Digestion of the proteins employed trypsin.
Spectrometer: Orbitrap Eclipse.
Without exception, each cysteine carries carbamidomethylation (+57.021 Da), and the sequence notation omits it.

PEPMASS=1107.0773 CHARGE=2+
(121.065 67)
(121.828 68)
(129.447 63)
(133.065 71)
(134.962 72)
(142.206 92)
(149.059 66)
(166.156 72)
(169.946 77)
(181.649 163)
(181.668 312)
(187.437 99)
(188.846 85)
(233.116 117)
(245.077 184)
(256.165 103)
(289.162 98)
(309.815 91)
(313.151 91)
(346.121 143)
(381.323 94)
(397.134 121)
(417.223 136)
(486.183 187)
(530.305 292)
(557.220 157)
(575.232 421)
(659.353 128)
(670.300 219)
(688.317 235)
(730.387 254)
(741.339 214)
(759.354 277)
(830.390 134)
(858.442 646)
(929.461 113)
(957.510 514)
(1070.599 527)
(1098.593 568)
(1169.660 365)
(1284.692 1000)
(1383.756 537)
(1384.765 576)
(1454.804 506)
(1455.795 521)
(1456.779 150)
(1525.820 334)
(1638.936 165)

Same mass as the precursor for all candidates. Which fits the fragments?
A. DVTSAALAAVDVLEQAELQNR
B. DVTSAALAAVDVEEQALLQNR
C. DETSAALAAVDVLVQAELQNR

Best fit: C

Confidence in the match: 99%
Matched peaks:
- 289.162: y2+ +NR
- 417.223: y3+ +Q
- 530.305: y4+ +L
- 659.353: y5+ +E
- 730.387: y6+ +A
- 858.442: y7+ +Q
- 957.510: y8+ +V
- 1070.599: y9+ +L
- 1169.660: y10+ +V
- 1284.692: y11+ +D
- 1383.756: y12+ +V
- 1454.804: y13+ +A
- 1525.820: y14+ +A
- 1638.936: y15+ +L
- 245.077: b2+ +DE
- 346.121: b3+ +T
- 575.232: b6+ +SAA
- 688.317: b7+ +L
- 759.354: b8+ +A
- 830.390: b9+ +A
- 929.461: b10+ +V
- 486.183: b5-H2O+
- 557.220: b6-H2O+
- 670.300: b7-H2O+
- 741.339: b8-H2O+
- 256.165: int(AAL)
- 1384.765: y12+ iso1
- 1455.795: y13+ iso1